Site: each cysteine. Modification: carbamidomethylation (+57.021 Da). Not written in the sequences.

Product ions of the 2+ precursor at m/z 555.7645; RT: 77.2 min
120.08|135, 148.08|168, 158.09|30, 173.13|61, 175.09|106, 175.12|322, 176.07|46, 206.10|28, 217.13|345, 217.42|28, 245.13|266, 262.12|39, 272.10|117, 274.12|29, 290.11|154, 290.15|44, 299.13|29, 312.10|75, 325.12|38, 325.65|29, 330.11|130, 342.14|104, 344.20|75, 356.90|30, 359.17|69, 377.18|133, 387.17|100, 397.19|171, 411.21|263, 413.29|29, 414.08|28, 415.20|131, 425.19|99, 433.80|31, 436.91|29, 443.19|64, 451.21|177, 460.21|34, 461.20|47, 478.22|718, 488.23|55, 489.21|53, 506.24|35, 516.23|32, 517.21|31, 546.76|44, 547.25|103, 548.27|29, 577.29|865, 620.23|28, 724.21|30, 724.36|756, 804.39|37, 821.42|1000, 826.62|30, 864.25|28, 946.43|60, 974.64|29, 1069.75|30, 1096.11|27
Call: [Formyl]-FNPFVTSDR - medium
Observed mass: 1109.514 Da
Matched peaks:
175.12: y1
290.15: y2
377.18: y3
478.22: y4
577.29: y5
724.36: y6
821.42: y7
411.21: y7 2+
176.07: b1
290.11: b2
387.17: b3
158.09: y1-NH3
460.21: y4-H2O
461.20: y4-NH3
804.39: y7-NH3
272.10: b2-H2O
516.23: b4-H2O
517.21: b4-NH3
148.08: a1
262.12: a2
359.17: a3
546.76: precursor-H2O 2+
547.25: precursor-NH3 2+
217.13: internal PF-CO
245.13: internal PF
344.20: internal PFV
120.08: imm F

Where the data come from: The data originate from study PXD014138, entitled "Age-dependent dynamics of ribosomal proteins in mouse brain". The sample comes from Mus musculus. Sample conditions: strain: CD-1 IGS. The proteins had been digested by trypsin. Instrument for these spectra: Orbitrap Fusion.